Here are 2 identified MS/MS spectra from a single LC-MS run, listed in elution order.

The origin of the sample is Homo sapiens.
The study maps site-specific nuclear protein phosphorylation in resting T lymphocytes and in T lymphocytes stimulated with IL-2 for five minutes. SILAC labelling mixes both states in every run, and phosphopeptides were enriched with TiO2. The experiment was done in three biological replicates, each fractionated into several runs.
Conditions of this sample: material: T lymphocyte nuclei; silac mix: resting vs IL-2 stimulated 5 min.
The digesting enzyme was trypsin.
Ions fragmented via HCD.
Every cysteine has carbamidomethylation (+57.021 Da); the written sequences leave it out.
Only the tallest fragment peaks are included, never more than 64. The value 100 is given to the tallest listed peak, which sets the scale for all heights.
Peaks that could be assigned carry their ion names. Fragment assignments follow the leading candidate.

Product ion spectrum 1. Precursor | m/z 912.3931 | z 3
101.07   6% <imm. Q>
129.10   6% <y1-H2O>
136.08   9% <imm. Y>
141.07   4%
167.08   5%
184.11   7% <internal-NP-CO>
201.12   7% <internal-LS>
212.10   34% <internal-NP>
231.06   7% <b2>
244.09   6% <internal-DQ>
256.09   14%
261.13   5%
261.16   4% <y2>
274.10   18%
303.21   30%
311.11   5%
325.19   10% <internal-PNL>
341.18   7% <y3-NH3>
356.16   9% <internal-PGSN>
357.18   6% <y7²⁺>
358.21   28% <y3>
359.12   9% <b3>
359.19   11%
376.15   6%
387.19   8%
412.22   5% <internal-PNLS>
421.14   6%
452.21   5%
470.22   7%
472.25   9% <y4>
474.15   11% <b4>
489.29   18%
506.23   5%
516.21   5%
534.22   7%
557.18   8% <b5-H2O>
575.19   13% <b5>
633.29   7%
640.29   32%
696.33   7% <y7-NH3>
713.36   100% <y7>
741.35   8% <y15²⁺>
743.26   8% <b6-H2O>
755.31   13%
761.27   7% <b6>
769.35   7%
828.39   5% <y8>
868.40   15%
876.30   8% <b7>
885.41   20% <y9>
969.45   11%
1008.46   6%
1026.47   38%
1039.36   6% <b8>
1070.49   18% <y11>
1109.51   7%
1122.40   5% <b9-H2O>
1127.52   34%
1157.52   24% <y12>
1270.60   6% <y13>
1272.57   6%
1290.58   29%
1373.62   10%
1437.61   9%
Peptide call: N[Deamidated]DQDTWDYTNPNLSGQGDPGSNPNK - 85%
Chemical formula: C113H163N33O47 | From protein: Heterogeneous nuclear ribonucleoprotein L (HNRNPL, P14866) | Protein positions: 278-302

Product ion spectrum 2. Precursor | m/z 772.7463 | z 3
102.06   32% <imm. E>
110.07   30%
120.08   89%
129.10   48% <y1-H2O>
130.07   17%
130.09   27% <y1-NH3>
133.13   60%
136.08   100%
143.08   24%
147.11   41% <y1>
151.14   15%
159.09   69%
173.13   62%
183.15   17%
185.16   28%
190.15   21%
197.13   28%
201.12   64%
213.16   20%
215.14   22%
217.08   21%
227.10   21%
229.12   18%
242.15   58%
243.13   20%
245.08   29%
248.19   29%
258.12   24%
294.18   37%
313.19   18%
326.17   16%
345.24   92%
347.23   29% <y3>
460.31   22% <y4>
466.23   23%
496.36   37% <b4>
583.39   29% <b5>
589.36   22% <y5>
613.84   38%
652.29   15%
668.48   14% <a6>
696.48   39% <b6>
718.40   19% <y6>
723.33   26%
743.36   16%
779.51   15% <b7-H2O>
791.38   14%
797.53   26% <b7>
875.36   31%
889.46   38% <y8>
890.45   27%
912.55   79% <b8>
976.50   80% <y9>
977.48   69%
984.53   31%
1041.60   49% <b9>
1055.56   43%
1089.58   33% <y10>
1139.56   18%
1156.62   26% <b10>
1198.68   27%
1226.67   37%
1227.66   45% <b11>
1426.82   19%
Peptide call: IRLISLTDEN[Deamidated]ALSGNEELTVK - 90%
Chemical formula: C99H170N26O37 | From protein: Endoplasmin (HSP90B1, P14625) | Protein positions: 115-135